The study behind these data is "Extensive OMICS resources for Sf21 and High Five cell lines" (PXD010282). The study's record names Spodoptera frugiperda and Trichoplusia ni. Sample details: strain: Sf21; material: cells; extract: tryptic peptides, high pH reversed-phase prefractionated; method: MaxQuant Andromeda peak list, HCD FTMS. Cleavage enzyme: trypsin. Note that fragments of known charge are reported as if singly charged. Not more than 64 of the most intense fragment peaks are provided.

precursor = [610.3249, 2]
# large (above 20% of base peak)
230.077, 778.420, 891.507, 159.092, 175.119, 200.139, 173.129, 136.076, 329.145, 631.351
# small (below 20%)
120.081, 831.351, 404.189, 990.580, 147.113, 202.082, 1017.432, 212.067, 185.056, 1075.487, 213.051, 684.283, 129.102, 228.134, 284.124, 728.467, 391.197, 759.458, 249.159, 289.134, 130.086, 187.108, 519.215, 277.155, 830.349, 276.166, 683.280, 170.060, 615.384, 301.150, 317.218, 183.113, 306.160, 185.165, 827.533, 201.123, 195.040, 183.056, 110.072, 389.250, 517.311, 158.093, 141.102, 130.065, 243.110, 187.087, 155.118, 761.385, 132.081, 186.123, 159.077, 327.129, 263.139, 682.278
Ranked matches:
1) DNVLFNQLTR 99%
Modified residues: none; Monoisotopic mass: 1218.6357 Da; Mass error: -0.4 ppm; Share of listed intensity explained: 48%; Bonds covered: 8 of 9; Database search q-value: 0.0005; Measured neutral mass: 1218.635 Da; Residues whose order the peaks leave open: D1-N2
Peak labels: 230.077: b2 | 778.420: y6 | 891.507: y7 | 175.119: y1 | 329.145: b3 | 631.351: y5 | 120.081: imm. F | 990.580: y8 | 202.082: a2 | 212.067: b2-H2O | 213.051: b2-NH3 | 276.166: y2 | 301.150: a3 | 389.250: y3 | 517.311: y4 | 158.093: y1-NH3 | 243.110: int. NQ